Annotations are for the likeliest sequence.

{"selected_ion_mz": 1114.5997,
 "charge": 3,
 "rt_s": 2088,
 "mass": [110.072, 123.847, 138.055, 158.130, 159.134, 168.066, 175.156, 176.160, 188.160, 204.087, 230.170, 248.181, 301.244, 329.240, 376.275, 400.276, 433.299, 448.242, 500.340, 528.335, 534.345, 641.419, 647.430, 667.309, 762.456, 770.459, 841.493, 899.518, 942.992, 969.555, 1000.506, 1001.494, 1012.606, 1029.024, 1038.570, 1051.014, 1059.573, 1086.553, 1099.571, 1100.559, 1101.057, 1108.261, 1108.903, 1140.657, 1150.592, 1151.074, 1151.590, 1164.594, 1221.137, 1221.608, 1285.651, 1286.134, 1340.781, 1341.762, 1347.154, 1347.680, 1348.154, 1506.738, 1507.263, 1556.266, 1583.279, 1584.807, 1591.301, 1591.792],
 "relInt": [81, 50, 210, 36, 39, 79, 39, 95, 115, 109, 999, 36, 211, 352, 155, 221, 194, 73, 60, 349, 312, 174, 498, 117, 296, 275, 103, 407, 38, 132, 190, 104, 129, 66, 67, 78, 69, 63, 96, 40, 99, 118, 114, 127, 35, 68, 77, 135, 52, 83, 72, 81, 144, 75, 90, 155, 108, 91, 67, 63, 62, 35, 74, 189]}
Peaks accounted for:
376.275 → y1 +K(+229.16)
433.299 → y2 +G
534.345 → y3 +T
647.430 → y4 +I
762.456 → y5 +D
899.518 → y6 +H
1012.606 → y7 +I
1140.657 → y8 +Q
1340.781 → y10 +TV
1507.263 → y23²⁺
329.240 → b1 +(+229.16)-V
400.276 → b2 +A
528.335 → b3 +Q
641.419 → b4 +L
770.459 → b5 +E
841.493 → b6 +A
969.555 → b7 +Q
1001.494 → b14²⁺
301.244 → a1
500.340 → a3
110.072 → immonium H
230.170 → intact tag
Match: (+229.16)-VAQLEAQCQEPCK(+229.16)DTVQIHDITGK(+229.16), confident
PTMs: a TMT 6/10/11-plex tag on the N-terminus, a TMT 6/10/11-plex tag on K13 and a TMT 6/10/11-plex tag on K24
Chemical formula: C135[13C]12H244N35[15N]3O45S2
Calculated monoisotopic mass: 3340.7728 Da
Matched intensity: 60%
Bond coverage: 16 of 23
Protein's organism: Homo sapiens
Neutral mass: 3340.777 Da
Residues the ladder does not order: C8-D14, T15-V16

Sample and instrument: The sample was obtained from Homo sapiens. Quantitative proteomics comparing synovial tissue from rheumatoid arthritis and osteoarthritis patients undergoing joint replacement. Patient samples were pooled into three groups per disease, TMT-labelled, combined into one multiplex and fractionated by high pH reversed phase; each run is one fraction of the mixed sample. Sample conditions: run type: fraction series; material: synovial tissue; mixed groups: rheumatoid arthritis pools and osteoarthritis pools; extract: high pH reversed-phase peptide fraction. Peptides were produced with trypsin as the protease. MS instrument: Q Exactive | fragmentation: HCD.